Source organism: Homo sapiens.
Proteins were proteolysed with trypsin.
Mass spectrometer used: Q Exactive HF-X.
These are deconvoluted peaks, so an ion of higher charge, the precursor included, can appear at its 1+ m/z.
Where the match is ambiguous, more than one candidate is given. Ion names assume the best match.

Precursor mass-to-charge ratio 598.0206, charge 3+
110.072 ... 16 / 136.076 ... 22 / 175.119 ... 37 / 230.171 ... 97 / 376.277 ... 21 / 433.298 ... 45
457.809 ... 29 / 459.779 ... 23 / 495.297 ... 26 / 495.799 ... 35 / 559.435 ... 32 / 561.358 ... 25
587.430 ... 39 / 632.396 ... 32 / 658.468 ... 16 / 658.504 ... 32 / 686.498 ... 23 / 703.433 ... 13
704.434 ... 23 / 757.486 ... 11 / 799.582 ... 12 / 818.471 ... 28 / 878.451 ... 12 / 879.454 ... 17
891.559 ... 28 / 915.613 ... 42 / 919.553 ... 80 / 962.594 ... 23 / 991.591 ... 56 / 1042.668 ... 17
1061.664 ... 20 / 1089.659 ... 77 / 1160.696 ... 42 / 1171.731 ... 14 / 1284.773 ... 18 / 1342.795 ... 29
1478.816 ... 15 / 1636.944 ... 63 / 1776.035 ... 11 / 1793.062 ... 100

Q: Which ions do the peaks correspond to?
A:
175.12,y1 +R
878.45,y7
587.43,b1 +(+229.16)-K(+229.16)
686.50,b2 +V
799.58,b3 +I
457.81,b4 2+ +D
1042.67,b5 +Q
1284.77,b7 +QN
559.44,a1
658.50,a2
136.08,Y immonium
230.17,tag ion

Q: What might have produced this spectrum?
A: (+229.16)-K(+229.16)VIDQQNGLYR, almost certain

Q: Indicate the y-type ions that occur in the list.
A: y1 and y7.

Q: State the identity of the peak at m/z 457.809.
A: Ion: b4 2+. m/z: 457.809. Corresponds to the first 4 residues (KVID), charge 2+.

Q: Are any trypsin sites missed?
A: Yes, 1: after K1.